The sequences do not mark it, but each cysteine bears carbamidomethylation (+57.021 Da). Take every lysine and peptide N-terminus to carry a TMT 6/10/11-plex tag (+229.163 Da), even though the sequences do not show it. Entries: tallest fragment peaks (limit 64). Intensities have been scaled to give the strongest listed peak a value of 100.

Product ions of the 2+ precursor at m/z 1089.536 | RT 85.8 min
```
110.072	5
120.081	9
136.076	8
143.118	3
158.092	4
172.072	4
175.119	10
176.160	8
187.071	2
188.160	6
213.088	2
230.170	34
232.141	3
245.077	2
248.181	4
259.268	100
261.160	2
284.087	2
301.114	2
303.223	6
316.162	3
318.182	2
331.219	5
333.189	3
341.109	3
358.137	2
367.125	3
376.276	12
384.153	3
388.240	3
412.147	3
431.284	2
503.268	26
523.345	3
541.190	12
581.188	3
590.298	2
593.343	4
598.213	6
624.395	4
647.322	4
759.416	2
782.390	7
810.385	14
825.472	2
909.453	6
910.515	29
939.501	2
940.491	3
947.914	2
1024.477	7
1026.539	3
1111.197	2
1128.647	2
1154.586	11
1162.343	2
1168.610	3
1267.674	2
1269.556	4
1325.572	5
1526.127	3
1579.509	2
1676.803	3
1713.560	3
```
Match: TGDSGYVDEDGFIFITGR (prob. 99%)
Molecular formula: C94[13C]4H145N22[15N]O33
Calculated monoisotopic mass: 2177.0480 Da
Explained intensity: 46%
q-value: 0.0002
Protein: Putative acyl--CoA ligase YdaB (ydaB, P96575)
Residues: 383-400
Protein's organism: Bacillus subtilis
Precursor neutral mass: 2177.057 Da
Order taken from the database: E9-D10, F12-I13, F14-I15
Fragment ions: 120.08 is imm(F), 136.08 is imm(Y), 158.09 is y1-NH3+, 175.12 is y1+, 230.17 is whole tag, 232.14 is y2+, 303.22 is a1+, 316.16 is y3-NH3+, 318.18 is int. GFI, 331.22 is b1+, 333.19 is y3+, 388.24 is b2+, 503.27 is b3+, 590.30 is b4+, 593.34 is y5+, 647.32 is b5+, 782.39 is a6+, 810.39 is b6+, 909.45 is b7+, 910.52 is y8+, 1024.48 is b8+, 1154.59 is y10+, 1325.57 is b11+

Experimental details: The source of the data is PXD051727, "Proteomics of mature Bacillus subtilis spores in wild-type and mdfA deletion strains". The biological material was derived from Bacillus subtilis PY79. Sample details: strain: PY79; material: mature spores; extract: high pH reversed-phase peptide fraction; fraction: 2. Protease used: trypsin. Spectra were acquired on Orbitrap Fusion.